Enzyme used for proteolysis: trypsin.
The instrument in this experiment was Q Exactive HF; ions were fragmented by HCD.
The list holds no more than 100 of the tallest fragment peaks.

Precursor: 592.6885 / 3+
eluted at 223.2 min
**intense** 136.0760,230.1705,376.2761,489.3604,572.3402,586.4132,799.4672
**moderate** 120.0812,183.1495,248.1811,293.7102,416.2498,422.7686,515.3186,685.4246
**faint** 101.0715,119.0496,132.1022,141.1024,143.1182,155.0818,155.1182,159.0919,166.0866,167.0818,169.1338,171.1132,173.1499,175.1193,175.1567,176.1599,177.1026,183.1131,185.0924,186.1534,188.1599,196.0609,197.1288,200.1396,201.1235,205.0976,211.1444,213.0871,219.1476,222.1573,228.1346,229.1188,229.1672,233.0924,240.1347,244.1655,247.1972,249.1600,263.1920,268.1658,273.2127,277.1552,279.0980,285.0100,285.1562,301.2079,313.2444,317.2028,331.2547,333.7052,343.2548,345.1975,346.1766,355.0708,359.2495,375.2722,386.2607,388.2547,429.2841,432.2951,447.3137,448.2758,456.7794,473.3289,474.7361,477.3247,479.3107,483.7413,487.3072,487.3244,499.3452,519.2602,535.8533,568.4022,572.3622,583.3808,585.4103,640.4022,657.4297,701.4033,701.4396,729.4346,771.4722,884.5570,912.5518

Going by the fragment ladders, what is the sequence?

The precursor m/z of 592.6885 at charge 3+ translates to a neutral mass of 1775.044 Da.

y ions read from the C-terminal end; the starting point is water plus a proton (19.018):
y1 376.2761: +357.2583 = K(+229.16)
y2 489.3604: +113.0843 = L/I
y3 586.4132: +97.0528 = P
y4 701.4396: +115.0264 = D
MH+ exceeds the last y ion by 1074.61, corresponding to residues not identified by this step

In the b series, reading runs from the N-terminus and begins at a proton (1.007):
b1 416.2498: +415.2425 = W with the terminal +229.16
b2 515.3186: +99.0688 = V
b3 572.3402: +57.0216 = G
b4 685.4246: +113.0844 = L/I
b5 799.4672: +114.0426 = N
b6 912.5518: +113.0846 = L/I

From b 912.5518, y 701.4396 and the neutral mass: 163.07 = Y

The peptide matched here is (tmt)-WVGLNLYDPLK(tmt); its mass is calculated as 1775.039 Da. Telling L from I takes more than these masses.

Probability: 99%
Ion assignments: 136.0760 (imm(Y)), 143.1182 (int. GL-CO), 159.0919 (imm(W)), 171.1132 (int. GL), 183.1495 (int. PL-CO), 185.0924 (int. DP-CO), 200.1396 (int. LN-CO), 211.1444 (int. PL), 213.0871 (int. DP), 228.1346 (int. LN), 230.1705 (tag ion), 249.1600 (int. LY-CO), 277.1552 (int. LY), 279.0980 (int. YD), 285.1562 (int. GLN), 293.7102 (y3^2+), 359.2495 (y1-NH3), 376.2761 (y1), 388.2547 (a1), 416.2498 (b1), 487.3244 (a2), 489.3604 (y2), 515.3186 (b2), 568.4022 (y3-H2O), 572.3402 (b3), 586.4132 (y3), 657.4297 (a4), 685.4246 (b4), 701.4396 (y4), 771.4722 (a5), 799.4672 (b5), 884.5570 (a6), 912.5518 (b6)